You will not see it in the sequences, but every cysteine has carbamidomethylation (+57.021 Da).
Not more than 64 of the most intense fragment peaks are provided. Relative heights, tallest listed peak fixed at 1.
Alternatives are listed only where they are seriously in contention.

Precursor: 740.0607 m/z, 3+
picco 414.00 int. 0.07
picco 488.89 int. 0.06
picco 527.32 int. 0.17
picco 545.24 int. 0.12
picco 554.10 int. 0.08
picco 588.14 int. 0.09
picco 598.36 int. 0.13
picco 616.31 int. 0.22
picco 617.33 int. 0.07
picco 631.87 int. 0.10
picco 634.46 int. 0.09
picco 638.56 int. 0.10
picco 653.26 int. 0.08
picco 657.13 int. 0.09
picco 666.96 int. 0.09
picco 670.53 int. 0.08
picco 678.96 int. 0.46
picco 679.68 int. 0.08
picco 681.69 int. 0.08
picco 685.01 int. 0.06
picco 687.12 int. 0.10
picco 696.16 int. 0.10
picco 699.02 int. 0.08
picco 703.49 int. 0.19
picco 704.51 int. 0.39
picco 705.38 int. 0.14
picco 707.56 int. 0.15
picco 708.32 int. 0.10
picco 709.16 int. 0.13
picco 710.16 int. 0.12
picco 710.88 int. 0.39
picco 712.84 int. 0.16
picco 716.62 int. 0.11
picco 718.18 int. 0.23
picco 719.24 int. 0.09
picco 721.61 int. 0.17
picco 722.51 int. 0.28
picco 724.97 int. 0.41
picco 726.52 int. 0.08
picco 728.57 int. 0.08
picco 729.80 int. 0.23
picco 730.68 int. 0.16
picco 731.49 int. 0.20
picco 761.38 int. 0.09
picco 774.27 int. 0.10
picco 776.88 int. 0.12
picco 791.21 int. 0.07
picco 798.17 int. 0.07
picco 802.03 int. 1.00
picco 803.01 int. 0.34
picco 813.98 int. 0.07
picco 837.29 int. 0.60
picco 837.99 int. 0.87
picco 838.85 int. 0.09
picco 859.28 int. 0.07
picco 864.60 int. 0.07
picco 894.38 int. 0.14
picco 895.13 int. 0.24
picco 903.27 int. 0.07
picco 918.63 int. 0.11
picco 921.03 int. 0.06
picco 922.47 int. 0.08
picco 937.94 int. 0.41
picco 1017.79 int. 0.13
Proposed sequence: ALCSLAGPLVSTSANPAGHPAAR
Confidence in the match: 0.90
Calculated monoisotopic mass: 2217.1324 Da | Mass error: +12.5 ppm | Explained intensity: 32% | Residues whose order the peaks leave open: A1-L2, S4-L5, G7-P8, L9-H19, P20-R23
Assigned peaks:
ion	m/z
b5	545.24
b6-H2O	598.36
b6	616.31
b6+i	617.33
y21(3+)	678.96
y15(2+)	724.97
y17(2+)	802.03
y18(2+)	837.29
b19(2+)	903.27
y20(2+)	937.94
y21(2+)	1017.79

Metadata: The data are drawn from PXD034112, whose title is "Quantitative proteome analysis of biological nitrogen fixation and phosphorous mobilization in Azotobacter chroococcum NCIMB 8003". Sample conditions: organism: Azotobacter chroococcum; strain: NCIMB 8003; material: cells. The enzyme used for digestion was trypsin. The instrument was Orbitrap Fusion, and the fragmentation method was CID. The fragment scans are low resolution (about ±0.5 m/z).